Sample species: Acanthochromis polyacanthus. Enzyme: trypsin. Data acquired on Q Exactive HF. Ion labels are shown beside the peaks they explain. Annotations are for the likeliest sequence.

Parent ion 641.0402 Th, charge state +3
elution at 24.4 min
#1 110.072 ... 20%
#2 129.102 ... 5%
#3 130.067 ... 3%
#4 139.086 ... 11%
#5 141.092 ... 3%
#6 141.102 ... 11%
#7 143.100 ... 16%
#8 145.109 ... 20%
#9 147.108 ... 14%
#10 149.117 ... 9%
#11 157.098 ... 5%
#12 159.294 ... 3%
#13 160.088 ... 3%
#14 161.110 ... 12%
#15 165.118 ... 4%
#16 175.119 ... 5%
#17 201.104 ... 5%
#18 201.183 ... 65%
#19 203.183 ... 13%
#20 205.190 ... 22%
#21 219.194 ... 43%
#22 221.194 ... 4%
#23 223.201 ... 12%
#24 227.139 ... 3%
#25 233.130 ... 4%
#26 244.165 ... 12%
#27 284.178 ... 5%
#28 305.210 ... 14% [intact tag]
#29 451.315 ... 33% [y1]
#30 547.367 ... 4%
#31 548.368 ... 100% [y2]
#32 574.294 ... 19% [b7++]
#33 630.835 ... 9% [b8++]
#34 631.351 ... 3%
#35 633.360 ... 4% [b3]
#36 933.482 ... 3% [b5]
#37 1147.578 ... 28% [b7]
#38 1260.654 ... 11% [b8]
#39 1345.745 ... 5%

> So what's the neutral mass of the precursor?
The calculation (m/z − 1.00728) × 3 returns 1920.099 Da.

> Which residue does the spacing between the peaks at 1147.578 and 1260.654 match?
The difference is 113.076, which corresponds to leucine or isoleucine (L/I), residue mass 113.084.

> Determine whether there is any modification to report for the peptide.
Yes, namely an iTRAQ 8-plex tag on the N-terminus and an iTRAQ 8-plex tag on K11.

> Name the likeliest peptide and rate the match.
[iTRAQ8plex]-GRDWNVDLIPK[iTRAQ8plex] [0.99]

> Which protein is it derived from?
Rab GDP dissociation inhibitor (A0A3Q1EIW8), residues 69 to 79; it is shared, with other genes numbering 4.

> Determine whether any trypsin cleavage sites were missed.
Number missed: 1, directly after R2.